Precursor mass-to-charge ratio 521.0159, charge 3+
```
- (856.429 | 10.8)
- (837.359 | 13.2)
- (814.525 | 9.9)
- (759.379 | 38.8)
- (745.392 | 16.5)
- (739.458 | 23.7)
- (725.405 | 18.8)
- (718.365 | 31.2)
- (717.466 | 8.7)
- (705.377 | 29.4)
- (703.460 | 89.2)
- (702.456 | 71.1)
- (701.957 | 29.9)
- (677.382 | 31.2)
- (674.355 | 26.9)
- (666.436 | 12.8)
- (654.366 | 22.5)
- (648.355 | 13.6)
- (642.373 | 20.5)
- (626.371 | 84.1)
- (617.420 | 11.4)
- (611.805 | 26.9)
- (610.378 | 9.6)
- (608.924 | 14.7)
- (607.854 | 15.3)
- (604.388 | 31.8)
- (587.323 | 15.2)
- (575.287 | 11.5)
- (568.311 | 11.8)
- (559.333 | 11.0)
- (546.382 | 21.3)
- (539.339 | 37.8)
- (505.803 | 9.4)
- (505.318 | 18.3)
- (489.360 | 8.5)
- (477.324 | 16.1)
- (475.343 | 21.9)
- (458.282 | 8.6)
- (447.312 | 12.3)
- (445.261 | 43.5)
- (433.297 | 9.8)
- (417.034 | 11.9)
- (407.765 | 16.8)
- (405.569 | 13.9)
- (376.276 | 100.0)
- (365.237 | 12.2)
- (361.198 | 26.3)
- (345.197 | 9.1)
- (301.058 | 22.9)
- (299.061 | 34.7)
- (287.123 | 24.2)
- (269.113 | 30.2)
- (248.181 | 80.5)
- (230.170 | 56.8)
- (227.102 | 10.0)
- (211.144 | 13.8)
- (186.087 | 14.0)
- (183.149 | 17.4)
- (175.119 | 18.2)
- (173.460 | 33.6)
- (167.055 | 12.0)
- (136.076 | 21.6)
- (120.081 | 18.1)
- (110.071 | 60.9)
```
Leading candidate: [+229.1629]-DILK[+229.1629]RTK[+229.1629]
Conf.: 45%
Runners-up: [+229.1629]-DLSLGLK[+229.1629]K[+229.1629] - 5%
Measured neutral mass: 1560.026 Da
Ion assignments for the leading candidate: 230.170 = cleaved tag, 345.197 = b1, 376.276 = y1, 458.282 = b2, 477.324 = y2, 608.924 = y6²⁺

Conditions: Organism of origin: Homo sapiens. The study asks why semen from a short ejaculatory abstinence gives better sperm quality and IVF outcomes. Normal men gave a semen sample after 3–7 days of abstinence and a second one after 1–3 hours, and sperm proteomes and protein lysine modifications were compared between the two abstinence periods. Sample conditions: material: sperm from semen; clinical group: normal. Protein cleavage by trypsin. Tandem mass spectra were obtained on Orbitrap Fusion by means of HCD fragmentation.